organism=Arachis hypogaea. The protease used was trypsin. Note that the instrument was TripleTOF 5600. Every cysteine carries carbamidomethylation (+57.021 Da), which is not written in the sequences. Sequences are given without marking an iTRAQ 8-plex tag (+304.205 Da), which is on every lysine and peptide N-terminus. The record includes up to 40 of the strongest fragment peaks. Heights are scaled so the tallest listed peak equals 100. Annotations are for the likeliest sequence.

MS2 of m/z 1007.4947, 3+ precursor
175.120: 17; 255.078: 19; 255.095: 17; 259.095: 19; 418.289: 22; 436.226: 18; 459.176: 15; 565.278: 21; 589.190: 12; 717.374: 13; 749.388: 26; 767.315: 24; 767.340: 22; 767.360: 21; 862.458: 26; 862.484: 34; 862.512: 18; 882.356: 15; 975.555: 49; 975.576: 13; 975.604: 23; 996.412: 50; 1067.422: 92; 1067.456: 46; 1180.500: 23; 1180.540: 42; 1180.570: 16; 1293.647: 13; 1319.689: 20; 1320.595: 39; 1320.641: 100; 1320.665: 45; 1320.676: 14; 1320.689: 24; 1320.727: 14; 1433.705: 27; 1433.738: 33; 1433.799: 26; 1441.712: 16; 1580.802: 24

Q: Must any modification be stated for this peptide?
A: None to report.

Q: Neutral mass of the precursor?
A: Multiplying (m/z − 1.00728) by 3 gives a neutral mass of 3019.462 Da.

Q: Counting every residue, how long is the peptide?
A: Number of residues: 23.

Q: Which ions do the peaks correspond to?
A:
y1+	175.120
b1+	418.289
y3+	436.226
internal IDDD	459.176
y4+	565.278
b4+	749.388
y6+	767.340
b5+	862.484
y7+	882.356
b6+	975.576
y8+	996.412
y9+	1067.422
y10+	1180.540
b9+	1320.641
b10+	1433.738
b11+	1580.802

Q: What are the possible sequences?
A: LESDLIDDDLFFLLANDSDEFNR
Certainty: confident

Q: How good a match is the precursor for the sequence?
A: That is an error of +0.6 ppm, since the calculated m/z is 1007.4941.

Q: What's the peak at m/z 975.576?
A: m/z 975.576 is labelled b6+, which refers to the first 6 residues (LESDLI), charge 1+.

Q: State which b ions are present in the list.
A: b1, b4, b5, b6, b9, b10 and b11.